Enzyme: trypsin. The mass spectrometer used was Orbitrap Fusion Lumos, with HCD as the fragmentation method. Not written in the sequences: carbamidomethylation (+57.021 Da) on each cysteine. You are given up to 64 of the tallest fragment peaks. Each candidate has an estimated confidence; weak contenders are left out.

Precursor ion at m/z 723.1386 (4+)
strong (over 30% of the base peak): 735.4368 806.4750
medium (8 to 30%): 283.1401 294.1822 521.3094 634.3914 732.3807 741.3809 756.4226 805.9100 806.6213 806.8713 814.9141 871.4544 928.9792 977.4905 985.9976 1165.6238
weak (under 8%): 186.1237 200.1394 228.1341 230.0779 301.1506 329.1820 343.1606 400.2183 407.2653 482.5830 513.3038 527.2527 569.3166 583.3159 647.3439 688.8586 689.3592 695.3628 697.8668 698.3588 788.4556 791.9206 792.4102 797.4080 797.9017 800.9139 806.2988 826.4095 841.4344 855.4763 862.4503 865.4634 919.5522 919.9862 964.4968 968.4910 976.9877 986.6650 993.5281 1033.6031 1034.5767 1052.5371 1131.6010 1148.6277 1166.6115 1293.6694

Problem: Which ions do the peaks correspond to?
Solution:
y(2) 294.1822
y(3) 407.2653
y(4) 521.3094
y(5) 634.3914
y(6) 735.4368
y(7) 806.4750
y(8) 919.5522
y(9) 1033.6031
y(10) 1148.6277
b(3) 301.1506
b(8) 841.4344
b(10) 1052.5371
b(11) 1165.6238
b(11)²⁺ 583.3159
b(12) 1293.6694
b(12)²⁺ 647.3439
b(13)²⁺ 697.8668
b(14)²⁺ 741.3809
b(15)²⁺ 814.9141
b(16)²⁺ 871.4544
b(17)²⁺ 928.9792
b(18)²⁺ 985.9976
b(19)³⁺ 695.3628
y(7)-H2O 788.4556
y(10)-NH3 1131.6010
b(3)-H2O 283.1401
b(13)-H2O²⁺ 688.8586
b(13)-NH3²⁺ 689.3592
b(14)-H2O²⁺ 732.3807
b(15)-H2O²⁺ 805.9100
b(16)-H2O²⁺ 862.4503
b(18)-H2O²⁺ 976.9877
b(18)-NH3²⁺ 977.4905
int GK 186.1237
int NI-CO 200.1394
int NI 228.1341
int DN 230.0779
int TLN 329.1820
int LDN 343.1606
int NIAT 400.2183

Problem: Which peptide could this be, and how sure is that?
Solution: DGKPLKDSPNIQTSFLDNIATLNIFK
Match confidence: 0.99

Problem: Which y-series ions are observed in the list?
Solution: y2, y3, y4, y5, y6, y7, y8, y9 and y10.

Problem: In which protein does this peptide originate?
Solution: Titin (Ttn, A2ASS6), residues 8981 to 9006.

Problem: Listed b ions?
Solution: b3, b8, b10, b11, b12, b13, b14, b15, b16, b17, b18 and b19.

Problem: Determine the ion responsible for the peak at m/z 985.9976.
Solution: The ion b(18)²⁺ gives the peak at m/z 985.9976; it corresponds to the first 18 residues (DGKPLKDSPNIQTSFLDN), charge 2+.